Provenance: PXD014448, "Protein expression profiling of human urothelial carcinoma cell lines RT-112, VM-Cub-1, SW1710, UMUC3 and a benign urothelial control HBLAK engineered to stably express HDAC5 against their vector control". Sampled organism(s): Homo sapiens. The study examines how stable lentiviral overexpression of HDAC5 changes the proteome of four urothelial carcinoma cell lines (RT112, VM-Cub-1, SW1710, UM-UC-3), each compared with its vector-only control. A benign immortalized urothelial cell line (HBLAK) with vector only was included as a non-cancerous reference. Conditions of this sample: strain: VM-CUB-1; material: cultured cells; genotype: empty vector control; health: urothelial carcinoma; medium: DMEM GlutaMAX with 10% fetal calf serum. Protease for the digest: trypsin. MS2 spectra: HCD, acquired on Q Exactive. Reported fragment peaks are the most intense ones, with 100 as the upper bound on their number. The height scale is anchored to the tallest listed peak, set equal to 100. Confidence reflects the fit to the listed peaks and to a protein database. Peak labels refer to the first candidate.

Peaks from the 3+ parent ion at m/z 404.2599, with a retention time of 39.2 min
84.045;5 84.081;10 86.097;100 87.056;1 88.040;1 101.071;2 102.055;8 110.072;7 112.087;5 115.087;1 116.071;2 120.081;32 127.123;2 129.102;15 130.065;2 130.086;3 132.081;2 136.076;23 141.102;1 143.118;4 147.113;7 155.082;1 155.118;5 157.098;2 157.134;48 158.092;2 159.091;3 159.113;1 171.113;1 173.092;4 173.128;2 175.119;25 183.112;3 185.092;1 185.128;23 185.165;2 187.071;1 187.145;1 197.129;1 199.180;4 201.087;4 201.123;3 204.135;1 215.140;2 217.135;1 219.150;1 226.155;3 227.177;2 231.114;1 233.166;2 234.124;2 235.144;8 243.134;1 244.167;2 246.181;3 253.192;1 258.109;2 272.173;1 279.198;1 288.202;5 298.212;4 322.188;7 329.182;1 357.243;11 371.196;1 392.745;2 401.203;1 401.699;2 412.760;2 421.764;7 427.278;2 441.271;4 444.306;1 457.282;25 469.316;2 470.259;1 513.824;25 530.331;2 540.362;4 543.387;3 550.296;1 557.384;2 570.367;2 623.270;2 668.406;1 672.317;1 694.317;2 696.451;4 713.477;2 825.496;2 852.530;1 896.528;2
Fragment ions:
* 175.119 = y1 +R
* 444.306 = y3 +LR
* 557.384 = y4 +I
* 279.198 = y4++
* 713.477 = y6 +GV
* 357.243 = y6++
* 421.764 = y7++ +E
* 457.282 = y8++ +A
* 513.824 = y9++ +L
* 570.367 = y10++ +L
* 185.128 = b2 +AL
* 298.212 = b3 +L
* 158.092 = y1-NH3
* 427.278 = y3-NH3
* 540.362 = y4-NH3
* 696.451 = y6-NH3
* 825.496 = y7-NH3
* 412.760 = y7-H2O++
* 896.528 = y8-NH3
* 157.134 = a2
* 129.102 = internal-GV-CO
* 157.098 = internal-GV
* 173.092 = internal-AE-CO
* 187.071 = internal-EG
* 199.180 = internal-LL-CO
* 201.087 = internal-AE
* 227.177 = internal-LL
* 258.109 = internal-AEG
* 84.045 = imm E-H2O
* 86.097 = imm L/I
* 102.055 = imm E
* 112.087 = imm R-NH3
Top candidate: ALLAEGVILRR, near certain, 99%
PTMs: none
Monoisotopic mass: 1209.7557 Da
Backbone bonds with an ion: 8 of 10
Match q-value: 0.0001
From protein: Small ribosomal subunit protein mS23 (MRPS23, Q9Y3D9)
Taxon: Homo sapiens
Residues whose order the peaks leave open: G6-V7, L9-R10